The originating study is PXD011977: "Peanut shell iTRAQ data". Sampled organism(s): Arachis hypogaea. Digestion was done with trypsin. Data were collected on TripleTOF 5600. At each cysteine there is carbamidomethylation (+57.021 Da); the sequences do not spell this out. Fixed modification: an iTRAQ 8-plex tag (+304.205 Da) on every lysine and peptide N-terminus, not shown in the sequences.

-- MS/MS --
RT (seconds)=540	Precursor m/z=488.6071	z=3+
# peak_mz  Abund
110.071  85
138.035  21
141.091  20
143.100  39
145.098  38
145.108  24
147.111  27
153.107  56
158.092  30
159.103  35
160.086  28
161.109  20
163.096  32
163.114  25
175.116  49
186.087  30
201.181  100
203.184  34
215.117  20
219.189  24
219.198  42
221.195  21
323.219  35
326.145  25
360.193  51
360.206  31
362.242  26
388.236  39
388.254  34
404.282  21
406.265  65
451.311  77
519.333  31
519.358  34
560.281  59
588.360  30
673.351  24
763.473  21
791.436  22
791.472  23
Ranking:
1. TLSGQLAEGQR (0.98)
Modified residues: only the fixed ones; Chemical formula: C54[13C]7H106N19[15N]O21; Calculated monoisotopic mass: 1462.8047 Da; Error: -3.5 ppm; Intensity explained: 25%; Bonds covered: 6 of 10; Neutral mass: 1462.799 Da; Residues the ladder does not order: S3-Q5, A7-E8, G9-Q10
Identified fragments: 406.27 b1 | 560.28 y5 | 360.19 y3 | 175.12 y1 | 519.33 b2 | 588.36 b3-18 | 158.09 y1-17 | 673.35 y6 | 791.47 b5